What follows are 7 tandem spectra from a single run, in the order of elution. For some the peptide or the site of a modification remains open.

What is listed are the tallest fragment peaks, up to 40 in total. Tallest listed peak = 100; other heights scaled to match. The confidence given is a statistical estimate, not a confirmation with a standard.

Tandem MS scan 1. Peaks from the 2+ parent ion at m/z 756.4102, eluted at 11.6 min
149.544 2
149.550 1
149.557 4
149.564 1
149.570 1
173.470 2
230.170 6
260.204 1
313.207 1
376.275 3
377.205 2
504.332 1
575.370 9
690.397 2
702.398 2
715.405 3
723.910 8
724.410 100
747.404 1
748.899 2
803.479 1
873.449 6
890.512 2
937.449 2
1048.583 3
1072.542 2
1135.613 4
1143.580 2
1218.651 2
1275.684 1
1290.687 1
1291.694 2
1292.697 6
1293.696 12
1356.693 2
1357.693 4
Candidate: [+229.1629]-M[+15.9949]SGTSLDAQK[+229.1629]
Posterior probability: 0.90
Close rivals: none close
Theoretical neutral mass: 1510.8067 Da
Precursor error: -0.6 ppm
Protein match: Formate dehydrogenase (FDH, G0SGU4)
Protein's organism: Chaetomium thermophilum
Neutral mass: 1510.806 Da
Assigned peaks:
ion	m/z
y(1)	376.275
y(2)	504.332
y(3)	575.370
y(4)	690.397
y(5)	803.479
y(6)	890.512
y(8)	1048.583
y(9)	1135.613
b(1)	377.205
b(7)	937.449
b(7)-CH4SO	873.449
b(9)-CH4SO	1072.542
p-CH4SO 2+	724.410
p-H2O 2+	747.404
whole tag	230.170

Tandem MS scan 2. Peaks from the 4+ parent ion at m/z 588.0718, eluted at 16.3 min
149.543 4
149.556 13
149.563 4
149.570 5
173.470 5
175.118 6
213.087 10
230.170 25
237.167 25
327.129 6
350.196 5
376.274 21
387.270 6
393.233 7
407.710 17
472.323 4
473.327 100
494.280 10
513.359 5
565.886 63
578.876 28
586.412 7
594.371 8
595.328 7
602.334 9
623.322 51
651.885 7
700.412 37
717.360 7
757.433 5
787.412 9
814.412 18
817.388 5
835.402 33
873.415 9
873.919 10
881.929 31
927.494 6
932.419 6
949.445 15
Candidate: [+229.1629]-YTEPDNPDK[+229.1629]EDIPK[+229.1629] isolated at M+1
Posterior probability: 0.99
Close rivals: none close
Theoretical neutral mass: 2347.2516 Da
Protein match: RHO1 GDP-GTP exchange protein 1-like protein (CTHT_0008080, G0RZY6)
Protein's organism: Chaetomium thermophilum
Neutral mass: 2348.258 Da (M+1 peak)
Assigned peaks:
ion	m/z
y(1)	376.274
y(2)	473.327
y(2) 2+	237.167
y(3)	586.412
y(6) 2+	594.371
y(7) 2+	651.885
y(8) 2+	700.412
y(9) 2+	757.433
b(1)	393.233
b(2)	494.280
b(3)	623.322
b(5)	835.402
b(6)	949.445
b(11) 2+	881.929
b(5)-H2O	817.388
b(6)-NH3	932.419
b(11)-NH3 2+	873.415
a(3)	595.328
internal PD	213.087
internal PDN	327.129
internal DK[+229.1629]E	602.334
internal DK[+229.1629]ED	717.360
internal PDK[+229.1629]ED	814.412
internal PDK[+229.1629]EDI	927.494
whole tag	230.170
b(11)-NH3 2+ isotope	873.919

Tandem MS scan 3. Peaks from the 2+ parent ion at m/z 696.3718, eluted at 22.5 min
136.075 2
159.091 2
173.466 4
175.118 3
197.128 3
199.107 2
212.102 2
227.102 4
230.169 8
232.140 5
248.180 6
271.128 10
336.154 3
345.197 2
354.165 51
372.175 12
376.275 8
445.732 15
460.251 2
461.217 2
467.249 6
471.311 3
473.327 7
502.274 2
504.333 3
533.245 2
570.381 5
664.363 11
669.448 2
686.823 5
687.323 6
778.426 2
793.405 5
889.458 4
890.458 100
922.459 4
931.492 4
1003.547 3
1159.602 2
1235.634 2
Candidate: [+229.1629]-DTSLVADLDGR isolated at M+1
Posterior probability: 0.50
Close rivals: none close
Neutral mass: 1390.729 Da (M+1 peak)
Assigned peaks:
ion	m/z
y(1)	175.118
y(2)	232.140
y(4)	460.251
b(1)	345.197
b(7)	931.492
b(9)	1159.602
whole tag	230.169

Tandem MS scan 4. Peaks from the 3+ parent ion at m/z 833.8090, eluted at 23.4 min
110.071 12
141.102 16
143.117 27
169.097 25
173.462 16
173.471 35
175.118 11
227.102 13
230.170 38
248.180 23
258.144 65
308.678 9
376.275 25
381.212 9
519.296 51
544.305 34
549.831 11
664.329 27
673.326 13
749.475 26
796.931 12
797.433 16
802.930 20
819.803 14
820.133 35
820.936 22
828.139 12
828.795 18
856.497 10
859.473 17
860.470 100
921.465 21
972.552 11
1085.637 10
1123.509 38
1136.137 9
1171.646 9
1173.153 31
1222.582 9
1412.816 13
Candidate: [+229.1629]-EATTGVALIIVDK[+229.1629]PTGE[+57.0215]NR
Posterior probability: 0.30
Close rivals: [+229.1629]-EATTGVALIIVD[+57.0215]K[+229.1629]PTGENR (0.05)
Neutral mass: 2498.405 Da
Assigned peaks, taking the likeliest candidate:
ion	m/z
y(1)	175.118
y(7) 2+	544.305
y(13) 2+	856.497
b(7)	859.473
b(8)	972.552
b(9)	1085.637
b(12)	1412.816
p-NH3 3+	828.139
whole tag	230.170

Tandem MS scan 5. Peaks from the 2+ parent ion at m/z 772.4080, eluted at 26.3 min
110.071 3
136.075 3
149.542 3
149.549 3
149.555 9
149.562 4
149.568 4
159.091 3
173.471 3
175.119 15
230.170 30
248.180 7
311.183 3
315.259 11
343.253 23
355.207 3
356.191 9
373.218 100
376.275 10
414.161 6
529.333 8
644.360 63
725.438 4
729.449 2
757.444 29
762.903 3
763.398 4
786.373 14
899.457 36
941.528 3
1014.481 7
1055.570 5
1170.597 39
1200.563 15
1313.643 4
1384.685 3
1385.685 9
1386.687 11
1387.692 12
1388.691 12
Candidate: [+229.1629]-LWDLPSNDPTR isolated at M+1
Posterior probability: 0.99
Close rivals: none close
Theoretical neutral mass: 1541.8041 Da
Protein match: U3 small nucleolar RNA-associated protein 15 C-terminal domain-containing protein (CTHT_0063870, G0SEI5)
Protein's organism: Chaetomium thermophilum
Neutral mass: 1542.801 Da (M+1 peak)
Assigned peaks:
ion	m/z
y(1)	175.119
y(3)	373.218
y(7)	786.373
y(8)	899.457
y(9)	1014.481
y(10)	1200.563
b(1)	343.253
b(2)	529.333
b(3)	644.360
b(4)	757.444
b(6)	941.528
b(7)	1055.570
b(8)	1170.597
y(3)-H2O	355.207
y(3)-NH3	356.191
a(1)	315.259
a(4)	729.449
p-H2O 2+	762.903
p-NH3 2+	763.398
internal PSND	414.161
immonium W	159.091
whole tag	230.170

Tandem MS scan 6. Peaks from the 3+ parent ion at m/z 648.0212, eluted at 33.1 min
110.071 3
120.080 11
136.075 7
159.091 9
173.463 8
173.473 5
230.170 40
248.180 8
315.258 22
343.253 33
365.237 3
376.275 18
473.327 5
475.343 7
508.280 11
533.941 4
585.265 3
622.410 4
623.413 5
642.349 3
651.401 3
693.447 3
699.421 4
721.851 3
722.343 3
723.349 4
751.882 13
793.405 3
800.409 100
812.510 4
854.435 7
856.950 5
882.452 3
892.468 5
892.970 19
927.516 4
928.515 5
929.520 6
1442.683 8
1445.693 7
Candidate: no peptide assigned
Neutral mass: 1941.042 Da

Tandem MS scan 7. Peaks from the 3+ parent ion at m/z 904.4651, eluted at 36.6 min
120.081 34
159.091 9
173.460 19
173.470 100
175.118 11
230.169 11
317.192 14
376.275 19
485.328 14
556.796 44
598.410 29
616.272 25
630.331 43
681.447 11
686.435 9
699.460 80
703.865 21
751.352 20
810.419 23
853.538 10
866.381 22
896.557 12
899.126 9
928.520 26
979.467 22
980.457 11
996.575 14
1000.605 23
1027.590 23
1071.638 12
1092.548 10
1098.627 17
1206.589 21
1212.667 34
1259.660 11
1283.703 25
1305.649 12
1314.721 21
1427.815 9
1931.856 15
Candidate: [+229.1629]-RPGQLTN[+0.9840]DFFVNLLDMSTAWR
Posterior probability: 0.65
Close rivals: [+229.1629]-RPGQ[+0.9840]LTNDFFVNLLDMSTAWR (0.20)
Protein match: Catalase-peroxidase (katG, G0SFS6)
Protein's organism: Chaetomium thermophilum
Neutral mass: 2710.373 Da
Assigned peaks, taking the likeliest candidate:
ion	m/z
y(1)	175.118
y(6)	751.352
y(7)	866.381
y(8)	979.467
y(9)	1092.548
y(10)	1206.589
y(11)	1305.649
b(8) 2+	556.796
b(9)	1259.660
b(9) 2+	630.331
b(10) 2+	703.865
b(12) 2+	810.419
immonium F	120.081
immonium W	159.091
whole tag	230.169

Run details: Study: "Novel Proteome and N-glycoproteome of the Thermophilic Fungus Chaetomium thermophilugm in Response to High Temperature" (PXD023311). Organism: Thermochaetoides thermophila. Conditions of this sample: strain: CGMCC 3.17990; material: mycelium; medium: CCM medium; time: 3 days growth; temperature: 30, 50 and 55 °C mixed in one TMT set; fraction: 4. Cleavage enzyme: trypsin. Mass spectrometer: Q Exactive Plus. Fragmentation method: HCD.